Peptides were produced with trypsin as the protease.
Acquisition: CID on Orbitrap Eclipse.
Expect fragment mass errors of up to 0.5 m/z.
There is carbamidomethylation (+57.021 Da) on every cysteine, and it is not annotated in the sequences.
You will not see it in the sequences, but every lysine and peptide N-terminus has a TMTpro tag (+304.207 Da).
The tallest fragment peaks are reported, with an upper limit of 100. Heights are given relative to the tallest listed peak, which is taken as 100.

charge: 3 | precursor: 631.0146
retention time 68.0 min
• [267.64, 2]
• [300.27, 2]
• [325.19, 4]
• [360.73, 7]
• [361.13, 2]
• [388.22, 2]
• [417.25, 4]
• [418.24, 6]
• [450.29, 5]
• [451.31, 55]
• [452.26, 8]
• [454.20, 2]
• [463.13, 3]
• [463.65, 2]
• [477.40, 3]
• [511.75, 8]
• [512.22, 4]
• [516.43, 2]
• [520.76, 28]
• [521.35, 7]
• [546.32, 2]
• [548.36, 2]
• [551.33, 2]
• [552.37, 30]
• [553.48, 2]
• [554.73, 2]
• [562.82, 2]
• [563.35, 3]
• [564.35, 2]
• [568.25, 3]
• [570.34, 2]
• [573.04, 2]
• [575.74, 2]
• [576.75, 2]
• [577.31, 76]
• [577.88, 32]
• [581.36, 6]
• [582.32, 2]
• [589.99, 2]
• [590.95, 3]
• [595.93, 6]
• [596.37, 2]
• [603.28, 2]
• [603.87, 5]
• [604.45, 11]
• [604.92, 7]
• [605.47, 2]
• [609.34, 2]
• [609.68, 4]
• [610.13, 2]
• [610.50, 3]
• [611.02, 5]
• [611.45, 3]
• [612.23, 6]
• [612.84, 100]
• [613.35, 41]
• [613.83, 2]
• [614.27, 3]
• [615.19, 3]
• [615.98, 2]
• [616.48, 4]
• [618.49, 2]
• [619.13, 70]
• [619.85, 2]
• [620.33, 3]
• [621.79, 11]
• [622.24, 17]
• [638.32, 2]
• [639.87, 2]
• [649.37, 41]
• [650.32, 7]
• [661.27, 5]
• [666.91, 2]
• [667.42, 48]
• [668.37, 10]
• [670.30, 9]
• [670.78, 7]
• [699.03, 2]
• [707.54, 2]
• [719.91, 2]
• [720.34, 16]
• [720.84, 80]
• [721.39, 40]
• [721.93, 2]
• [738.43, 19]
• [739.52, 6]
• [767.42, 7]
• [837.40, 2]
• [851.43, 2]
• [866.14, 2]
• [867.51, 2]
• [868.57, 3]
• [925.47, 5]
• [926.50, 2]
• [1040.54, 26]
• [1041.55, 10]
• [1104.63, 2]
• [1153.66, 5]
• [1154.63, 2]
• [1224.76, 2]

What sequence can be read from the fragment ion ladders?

Precursor at m/z 631.0146 and 3+, hence neutral mass 1890.022 Da.

Here is the y series, read from the C-terminus and starting from water plus a proton (19.018):
y1 451.31: +432.29 = K(+304.21)
y2 552.37: +101.06 = T
y3 667.42: +115.05 = D
y4 738.43: +71.01 = A
y5 851.43: +113.00 = L/I
Subtract the last y ion from the whole peptide (MH+): 1039.60 = a gap, not read here

b-ion series, N-terminus onward, starting at 1.007 (a proton):
b1 418.24: +417.23 = L/I with the terminal +304.21
b2 581.36: +163.12 = Y
b ion 767.42: +186.06 = tentatively W, or A + D, or E + G, or S + V, order unknown
b ion 925.47: +158.05 = tentatively A + S, or G + T, order unknown
b ion 1040.54: +115.07 = D
b ion 1153.66: +113.12 = L/I
b ion 1224.76: +71.10 = A
Beyond the last b ion, up to the whole peptide (MH+, less water): 648.26 = a gap, not read here

These steps get as far as LY{186.06}{158.05}DLADTK, leaving the gaps open. Mass does not tell L from I, so L stands for either.

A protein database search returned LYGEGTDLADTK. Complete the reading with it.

GE accounts for the 186.06 gap (calc. 186.064).
GT accounts for the 158.05 gap (calc. 158.069).
The whole peptide comes to 1890.023 Da, against 1890.022 measured.

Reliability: very high
Fragment matches: 612.84: b_9(2+); 720.84: b_11(2+); 577.31: b_8(2+); 451.31: y_1; 667.42: y_3; 649.37: y_3-18; 552.37: y_2; 520.76: b_7(2+); 1040.54: b_7; 738.43: y_4; 1041.55: b_7 iso1; 668.37: y_3 iso1; 670.30: b_10(2+); 452.26: y_1 iso1; 767.42: b_4; 581.36: b_2; 418.24: b_1; 739.52: y_4 iso1; 925.47: b_6; 1153.66: b_8; 553.48: y_2 iso1; 582.32: b_2 iso1; 1224.76: b_9; 851.43: y_5; 1154.63: b_8 iso1; 926.50: b_6 iso1